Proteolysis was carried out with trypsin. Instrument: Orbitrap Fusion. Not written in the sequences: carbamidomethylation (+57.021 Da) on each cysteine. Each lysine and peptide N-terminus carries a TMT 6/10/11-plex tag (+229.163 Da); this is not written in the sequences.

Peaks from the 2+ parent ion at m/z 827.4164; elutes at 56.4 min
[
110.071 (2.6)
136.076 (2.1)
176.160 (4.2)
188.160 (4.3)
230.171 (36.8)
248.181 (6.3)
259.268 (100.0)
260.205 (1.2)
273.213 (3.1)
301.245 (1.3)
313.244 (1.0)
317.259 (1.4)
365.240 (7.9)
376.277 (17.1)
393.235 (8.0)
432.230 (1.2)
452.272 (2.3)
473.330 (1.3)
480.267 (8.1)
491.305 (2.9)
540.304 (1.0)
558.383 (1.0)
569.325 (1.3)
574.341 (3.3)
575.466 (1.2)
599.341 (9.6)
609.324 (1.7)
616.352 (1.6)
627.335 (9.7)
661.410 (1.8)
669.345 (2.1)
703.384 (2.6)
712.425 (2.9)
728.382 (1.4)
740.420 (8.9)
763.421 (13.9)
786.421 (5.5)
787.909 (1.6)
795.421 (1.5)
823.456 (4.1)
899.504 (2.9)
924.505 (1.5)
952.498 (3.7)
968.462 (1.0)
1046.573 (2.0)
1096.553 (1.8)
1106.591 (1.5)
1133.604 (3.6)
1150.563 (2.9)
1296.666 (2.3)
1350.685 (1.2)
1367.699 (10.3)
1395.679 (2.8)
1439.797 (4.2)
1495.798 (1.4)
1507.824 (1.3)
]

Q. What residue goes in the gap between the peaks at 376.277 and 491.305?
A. The distance between the peaks is 115.028, which fits the residue mass of aspartate (D), 115.027.

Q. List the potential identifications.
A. YSFLM[+15.9949]EM[+15.9949]DK - almost certain, 99%

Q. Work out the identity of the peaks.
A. y1 (376.277), y2 (491.305), b1 (393.235), b2 (480.267), b3 (627.335), b4 (740.420), y3-CH4SO (574.341), y4-CH4SO (703.384), b3-H2O (609.324), b5-CH4SO (823.456), b6-CH4SO (952.498), a1 (365.240), a2 (452.272), a3 (599.341), a4 (712.425), precursor-CH4SO²⁺ (795.421), imm Y (136.076), intact tag (230.171)

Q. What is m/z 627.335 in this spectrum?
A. Peak at m/z 627.335, assigned b3: the first 3 residues (YSF), charge 1+.

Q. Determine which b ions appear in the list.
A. b1, b2, b3 and b4.

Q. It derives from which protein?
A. Ribonuclease HIII (rnhC, P94541), residues 249 to 257.

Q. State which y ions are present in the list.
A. y1 and y2.